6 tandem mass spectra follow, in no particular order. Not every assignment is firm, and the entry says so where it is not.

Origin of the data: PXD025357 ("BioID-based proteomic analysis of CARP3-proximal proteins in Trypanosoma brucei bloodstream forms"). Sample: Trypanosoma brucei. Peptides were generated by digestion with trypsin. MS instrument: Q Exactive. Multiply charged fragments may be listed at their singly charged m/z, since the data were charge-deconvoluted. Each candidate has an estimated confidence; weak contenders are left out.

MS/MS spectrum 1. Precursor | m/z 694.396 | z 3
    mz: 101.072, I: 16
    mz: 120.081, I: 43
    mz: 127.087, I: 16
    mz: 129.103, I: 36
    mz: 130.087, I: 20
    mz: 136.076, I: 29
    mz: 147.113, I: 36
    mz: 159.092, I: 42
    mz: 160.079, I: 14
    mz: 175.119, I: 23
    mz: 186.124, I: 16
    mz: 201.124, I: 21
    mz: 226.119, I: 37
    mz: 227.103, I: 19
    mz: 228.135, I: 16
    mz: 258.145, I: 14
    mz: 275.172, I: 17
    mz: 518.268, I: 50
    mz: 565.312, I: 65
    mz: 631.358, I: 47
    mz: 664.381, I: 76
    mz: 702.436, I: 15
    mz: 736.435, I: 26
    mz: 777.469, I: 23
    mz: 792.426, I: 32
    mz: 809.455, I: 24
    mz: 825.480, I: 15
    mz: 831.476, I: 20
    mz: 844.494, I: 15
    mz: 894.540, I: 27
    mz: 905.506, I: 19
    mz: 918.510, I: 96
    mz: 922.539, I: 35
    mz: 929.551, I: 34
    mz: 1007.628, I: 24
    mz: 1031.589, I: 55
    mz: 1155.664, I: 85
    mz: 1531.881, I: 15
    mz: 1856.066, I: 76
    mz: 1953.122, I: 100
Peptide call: AGPPQVTTK(cam)IISTVIGWQK
Confidence: likely
Matched peaks:
y17: 1953.12
y8: 918.51
y16: 1856.07
y9: 1031.59
y4: 518.27
y5: 631.36
imm W: 159.09
b3: 226.12
y1: 147.11
y1-H2O: 129.10
internal VT: 201.12
y1-NH3: 130.09
y7: 831.48
y2: 275.17
a2: 101.07
internal QV: 228.14
y13: 1531.88
y2-NH3: 258.15

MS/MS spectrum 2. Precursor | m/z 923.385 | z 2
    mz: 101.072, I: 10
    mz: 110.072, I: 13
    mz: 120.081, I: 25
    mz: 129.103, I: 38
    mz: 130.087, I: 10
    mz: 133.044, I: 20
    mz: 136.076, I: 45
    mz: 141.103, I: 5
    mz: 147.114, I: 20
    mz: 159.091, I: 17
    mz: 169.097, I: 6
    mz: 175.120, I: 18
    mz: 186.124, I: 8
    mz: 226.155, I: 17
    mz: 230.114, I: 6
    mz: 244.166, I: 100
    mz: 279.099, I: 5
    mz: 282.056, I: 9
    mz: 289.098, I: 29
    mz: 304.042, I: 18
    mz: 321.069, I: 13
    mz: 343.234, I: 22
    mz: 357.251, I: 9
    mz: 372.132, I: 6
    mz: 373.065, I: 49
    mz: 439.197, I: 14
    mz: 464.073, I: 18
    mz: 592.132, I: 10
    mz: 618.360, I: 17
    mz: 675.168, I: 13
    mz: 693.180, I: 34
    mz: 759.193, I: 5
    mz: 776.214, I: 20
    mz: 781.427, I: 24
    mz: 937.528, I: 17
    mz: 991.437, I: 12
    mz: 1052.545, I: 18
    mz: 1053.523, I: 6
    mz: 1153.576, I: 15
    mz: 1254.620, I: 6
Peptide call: C(pyrocam)C(cam)C(cam)QTTDGVYFQVPK
Confidence: probable
Explained intensity: 77% | Organism: Trypanosoma brucei
Matched peaks:
y2: 244.17
imm Y: 136.08
y1-H2O: 129.10
b5: 693.18
internal C(cam)Q: 289.10
imm F: 120.08
y6: 781.43
y3: 343.23
y1: 147.11
b6-H2O: 776.21
imm C(cam): 133.04
y9: 1052.55
b2: 304.04
b3: 464.07
y2-H2O: 226.16
y8: 937.53
y5: 618.36
y10: 1153.58
internal YFQ: 439.20
b5-H2O: 675.17
internal C(cam)C(cam): 321.07
imm Q: 101.07
b4: 592.13
y1-NH3: 130.09
y11: 1254.62
internal QT: 230.11

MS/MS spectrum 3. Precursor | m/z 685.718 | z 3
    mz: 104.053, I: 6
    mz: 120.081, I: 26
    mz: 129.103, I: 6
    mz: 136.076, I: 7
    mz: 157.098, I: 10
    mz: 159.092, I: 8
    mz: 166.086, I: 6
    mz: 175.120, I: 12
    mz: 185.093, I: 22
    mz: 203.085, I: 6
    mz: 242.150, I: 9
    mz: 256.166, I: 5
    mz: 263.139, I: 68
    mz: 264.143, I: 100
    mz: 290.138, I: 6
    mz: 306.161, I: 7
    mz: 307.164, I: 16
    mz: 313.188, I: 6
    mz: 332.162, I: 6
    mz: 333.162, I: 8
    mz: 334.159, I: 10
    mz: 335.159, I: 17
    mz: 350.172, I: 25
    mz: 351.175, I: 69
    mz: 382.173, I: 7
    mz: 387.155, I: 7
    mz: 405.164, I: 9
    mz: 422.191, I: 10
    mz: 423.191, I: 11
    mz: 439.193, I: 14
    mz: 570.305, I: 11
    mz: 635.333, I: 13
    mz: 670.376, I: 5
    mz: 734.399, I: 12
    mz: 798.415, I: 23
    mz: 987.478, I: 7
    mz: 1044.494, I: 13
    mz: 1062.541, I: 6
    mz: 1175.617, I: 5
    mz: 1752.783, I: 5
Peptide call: AALQAIALQLNDVVGSMK(cam)R
Confidence: unlikely
Matched peaks:
y5: 635.33
y1: 175.12
y6: 734.40
y9: 1062.54
imm M: 104.05
b3: 256.17
y10: 1175.62

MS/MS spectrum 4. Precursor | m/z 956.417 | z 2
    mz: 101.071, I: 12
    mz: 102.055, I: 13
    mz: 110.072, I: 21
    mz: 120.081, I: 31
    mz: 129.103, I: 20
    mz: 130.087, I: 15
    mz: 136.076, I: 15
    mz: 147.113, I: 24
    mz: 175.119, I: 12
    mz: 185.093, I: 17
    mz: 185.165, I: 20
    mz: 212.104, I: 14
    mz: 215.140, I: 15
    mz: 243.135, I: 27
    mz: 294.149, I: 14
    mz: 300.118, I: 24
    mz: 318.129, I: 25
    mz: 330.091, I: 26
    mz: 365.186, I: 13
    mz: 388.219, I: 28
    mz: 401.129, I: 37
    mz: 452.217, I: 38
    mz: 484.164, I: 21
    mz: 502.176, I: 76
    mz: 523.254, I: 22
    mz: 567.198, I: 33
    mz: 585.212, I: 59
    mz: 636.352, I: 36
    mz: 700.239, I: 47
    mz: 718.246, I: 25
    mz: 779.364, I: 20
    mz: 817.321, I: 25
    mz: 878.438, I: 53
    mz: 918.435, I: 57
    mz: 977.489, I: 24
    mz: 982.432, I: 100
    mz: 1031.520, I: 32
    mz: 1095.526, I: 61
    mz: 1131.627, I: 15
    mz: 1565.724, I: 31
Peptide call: C(pyrocam)WATTDVIGC(cam)EIASAM(ox)K
Confidence: likely
Matched peaks:
y9: 982.43
b4: 502.18
y10: 1095.53
b5-H2O: 585.21
y9-CH4SO: 918.44
b6-H2O: 700.24
y4: 452.22
b3: 401.13
y10-CH4SO: 1031.52
y15-NH3: 1565.72
y4-CH4SO: 388.22
internal EI: 243.14
b2: 330.09
internal TTD: 318.13
b7: 817.32
b6: 718.25
internal TTD-H2O: 300.12
y1: 147.11
y5: 523.25
b4-H2O: 484.16
y1-H2O: 129.10
y1-NH3: 130.09
internal EI-CO: 215.14
y2: 294.15
imm E: 102.06
y3: 365.19

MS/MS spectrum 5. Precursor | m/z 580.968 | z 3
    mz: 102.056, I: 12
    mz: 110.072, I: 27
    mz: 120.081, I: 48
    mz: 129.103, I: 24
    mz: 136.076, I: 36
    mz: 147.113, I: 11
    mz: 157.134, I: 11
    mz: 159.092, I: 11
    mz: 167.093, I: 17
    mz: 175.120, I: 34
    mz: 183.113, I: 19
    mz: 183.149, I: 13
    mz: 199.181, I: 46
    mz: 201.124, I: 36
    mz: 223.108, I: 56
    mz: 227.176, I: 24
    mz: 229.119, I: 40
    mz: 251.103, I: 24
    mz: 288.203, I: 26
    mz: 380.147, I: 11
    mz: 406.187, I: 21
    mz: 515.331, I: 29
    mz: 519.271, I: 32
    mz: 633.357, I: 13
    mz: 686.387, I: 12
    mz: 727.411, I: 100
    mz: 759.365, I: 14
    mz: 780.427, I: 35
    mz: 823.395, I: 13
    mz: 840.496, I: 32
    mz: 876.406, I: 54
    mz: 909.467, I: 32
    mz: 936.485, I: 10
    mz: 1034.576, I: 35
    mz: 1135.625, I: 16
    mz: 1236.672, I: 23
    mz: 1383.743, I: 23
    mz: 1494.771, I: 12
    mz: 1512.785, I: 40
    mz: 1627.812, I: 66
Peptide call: LDEFTTH(cam)LPDIVQR
Confidence: probable
Formula: C77H121N21O25 | Explained intensity: 50%
Matched peaks:
y6: 727.41
y13: 1627.81
imm F: 120.08
y12: 1512.79
b2: 229.12
a2: 201.12
y8: 1034.58
y1: 175.12
y7: 840.50
y4: 515.33
imm H: 110.07
y10: 1236.67
y11: 1383.74
y9: 1135.63
imm E: 102.06
y12-H2O: 1494.77

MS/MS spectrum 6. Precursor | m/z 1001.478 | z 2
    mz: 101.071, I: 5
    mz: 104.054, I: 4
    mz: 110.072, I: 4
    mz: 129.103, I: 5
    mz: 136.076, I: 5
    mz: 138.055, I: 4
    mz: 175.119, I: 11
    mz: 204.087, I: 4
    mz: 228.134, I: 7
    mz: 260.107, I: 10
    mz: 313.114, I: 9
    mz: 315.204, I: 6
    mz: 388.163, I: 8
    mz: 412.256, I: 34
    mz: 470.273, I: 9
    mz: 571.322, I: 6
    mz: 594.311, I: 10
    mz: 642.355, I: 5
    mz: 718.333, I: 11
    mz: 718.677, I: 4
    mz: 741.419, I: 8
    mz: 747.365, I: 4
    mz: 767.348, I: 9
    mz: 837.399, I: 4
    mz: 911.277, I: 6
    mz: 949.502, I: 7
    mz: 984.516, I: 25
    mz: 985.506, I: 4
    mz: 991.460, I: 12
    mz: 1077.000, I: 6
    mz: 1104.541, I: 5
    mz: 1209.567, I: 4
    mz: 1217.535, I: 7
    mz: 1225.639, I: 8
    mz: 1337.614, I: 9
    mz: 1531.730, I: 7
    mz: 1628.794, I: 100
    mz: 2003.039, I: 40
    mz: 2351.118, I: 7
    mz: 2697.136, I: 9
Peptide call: MQQYLQQNTVFGEQMR isolated at M+1
Confidence: likely
Matched peaks:
y1: 175.12
b2: 260.11
y11: 1337.61
y6: 767.35
b3: 388.16
imm Y: 136.08
imm Q: 101.07
y10: 1209.57
imm M: 104.05